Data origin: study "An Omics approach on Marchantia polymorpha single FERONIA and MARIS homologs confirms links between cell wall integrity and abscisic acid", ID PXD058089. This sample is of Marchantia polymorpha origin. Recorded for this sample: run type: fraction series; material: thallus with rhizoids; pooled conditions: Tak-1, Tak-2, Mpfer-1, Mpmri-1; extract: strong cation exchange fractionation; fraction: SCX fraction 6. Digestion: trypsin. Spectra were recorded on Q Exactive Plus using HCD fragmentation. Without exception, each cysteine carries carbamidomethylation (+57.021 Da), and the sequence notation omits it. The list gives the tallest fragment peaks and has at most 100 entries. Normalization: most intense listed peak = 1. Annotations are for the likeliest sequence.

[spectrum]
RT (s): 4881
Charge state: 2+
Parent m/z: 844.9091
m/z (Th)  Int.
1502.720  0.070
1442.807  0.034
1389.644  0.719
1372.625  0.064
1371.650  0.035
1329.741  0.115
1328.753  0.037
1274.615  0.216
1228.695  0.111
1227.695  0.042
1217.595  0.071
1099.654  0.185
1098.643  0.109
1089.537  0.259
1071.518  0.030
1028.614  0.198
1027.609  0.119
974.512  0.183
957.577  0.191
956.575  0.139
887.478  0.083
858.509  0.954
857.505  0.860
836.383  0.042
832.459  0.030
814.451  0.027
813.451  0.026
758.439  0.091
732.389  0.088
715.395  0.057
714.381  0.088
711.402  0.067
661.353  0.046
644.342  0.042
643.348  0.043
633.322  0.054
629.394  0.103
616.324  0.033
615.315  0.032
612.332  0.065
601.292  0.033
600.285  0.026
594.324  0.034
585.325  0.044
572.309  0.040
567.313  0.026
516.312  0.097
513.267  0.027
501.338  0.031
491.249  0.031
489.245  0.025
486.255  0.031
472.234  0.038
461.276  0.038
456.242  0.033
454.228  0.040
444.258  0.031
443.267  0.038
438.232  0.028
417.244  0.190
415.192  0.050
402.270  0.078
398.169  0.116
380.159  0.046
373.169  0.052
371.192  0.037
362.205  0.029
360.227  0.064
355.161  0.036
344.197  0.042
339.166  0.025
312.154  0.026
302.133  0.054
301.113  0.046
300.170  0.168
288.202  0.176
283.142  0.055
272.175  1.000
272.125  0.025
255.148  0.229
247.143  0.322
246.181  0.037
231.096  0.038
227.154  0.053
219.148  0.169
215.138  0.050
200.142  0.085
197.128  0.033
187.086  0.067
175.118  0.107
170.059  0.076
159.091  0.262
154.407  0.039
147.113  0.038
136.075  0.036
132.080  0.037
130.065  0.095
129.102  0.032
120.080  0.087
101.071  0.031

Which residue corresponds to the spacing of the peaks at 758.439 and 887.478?
The spacing of 129.039 matches glutamate (E), whose residue mass is 129.043.

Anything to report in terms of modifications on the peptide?
No, none to report.

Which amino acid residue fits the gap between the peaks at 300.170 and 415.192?
Peak-to-peak difference 115.022; matches aspartate (D), residue mass 115.027.

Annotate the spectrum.
175.118 y1 | 288.202 y2 | 417.244 y3 | 516.312 y4 | 629.394 y5 | 758.439 y6 | 887.478 y7 | 974.512 y8 | 1089.537 y9 | 1217.595 y10 | 1274.615 y11 | 1389.644 y12 | 1502.720 y13 | 300.170 b2 | 415.192 b3 | 1071.518 y9-H2O | 1372.625 y12-NH3 | 272.175 a2 | 301.113 int(DGQ) | 101.071 immonium Q | 159.091 immonium W

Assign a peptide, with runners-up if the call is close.
WIDGQDSEELVELR, 0.99
Likely interfering peptide: VFLTEAAVPGTTVGVVK (2+, m/z 844.49): 147.113 y1 | 246.181 y2 | 247.143 b2 | 360.227 b3 | 402.270 y4 | 461.276 b4 | 501.338 y5 | 661.353 b6 | 732.389 b7 | 857.505 y9 | 956.575 y10 | 1027.609 y11 | 1098.643 y12 | 1227.695 y13